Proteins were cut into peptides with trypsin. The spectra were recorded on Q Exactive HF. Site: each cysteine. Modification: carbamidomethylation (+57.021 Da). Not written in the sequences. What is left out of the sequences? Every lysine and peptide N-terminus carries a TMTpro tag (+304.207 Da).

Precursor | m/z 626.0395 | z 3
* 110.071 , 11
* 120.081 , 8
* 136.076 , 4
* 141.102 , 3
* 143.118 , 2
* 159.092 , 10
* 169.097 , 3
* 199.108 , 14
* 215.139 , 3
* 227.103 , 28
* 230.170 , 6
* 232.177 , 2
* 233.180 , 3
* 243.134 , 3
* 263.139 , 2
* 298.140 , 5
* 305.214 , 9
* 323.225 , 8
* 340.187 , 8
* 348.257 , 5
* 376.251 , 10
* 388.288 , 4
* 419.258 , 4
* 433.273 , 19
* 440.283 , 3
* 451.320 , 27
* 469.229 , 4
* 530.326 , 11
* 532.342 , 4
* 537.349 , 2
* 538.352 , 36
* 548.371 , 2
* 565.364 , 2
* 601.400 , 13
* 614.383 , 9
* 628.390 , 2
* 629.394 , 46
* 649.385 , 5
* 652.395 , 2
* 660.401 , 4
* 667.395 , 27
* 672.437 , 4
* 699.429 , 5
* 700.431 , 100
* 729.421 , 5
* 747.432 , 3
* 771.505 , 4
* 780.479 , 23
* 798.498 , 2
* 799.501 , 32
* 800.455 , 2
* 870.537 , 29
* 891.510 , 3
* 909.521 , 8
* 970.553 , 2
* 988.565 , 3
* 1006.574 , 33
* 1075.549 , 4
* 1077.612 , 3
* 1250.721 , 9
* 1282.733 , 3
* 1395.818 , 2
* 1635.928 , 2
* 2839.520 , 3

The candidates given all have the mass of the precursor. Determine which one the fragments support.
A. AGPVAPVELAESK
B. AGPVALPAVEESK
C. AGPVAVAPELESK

AGPVAVAPELESK (C). Matched b and y ions: 8 for A, 8 for B and 14 for C.

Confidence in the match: 99%
Ion assignments: 451.320 -> y1, 538.352 -> y2, 667.395 -> y3, 780.479 -> y4, 909.521 -> y5, 1006.574 -> y6, 1077.612 -> y7, 376.251 -> b1, 433.273 -> b2, 530.326 -> b3, 629.394 -> b4, 700.431 -> b5, 799.501 -> b6, 870.537 -> b7, 649.385 -> y3-H2O, 891.510 -> y5-H2O, 988.565 -> y6-H2O, 348.257 -> a1, 601.400 -> a4, 672.437 -> a5, 771.505 -> a6, 141.102 -> int. AP-CO, 169.097 -> int. AP, 199.108 -> int. PE-CO, 215.139 -> int. EL-CO, 227.103 -> int. PE, 243.134 -> int. EL, 298.140 -> int. APE, 340.187 -> int. PEL, 469.229 -> int. PELE, 305.214 -> cleaved tag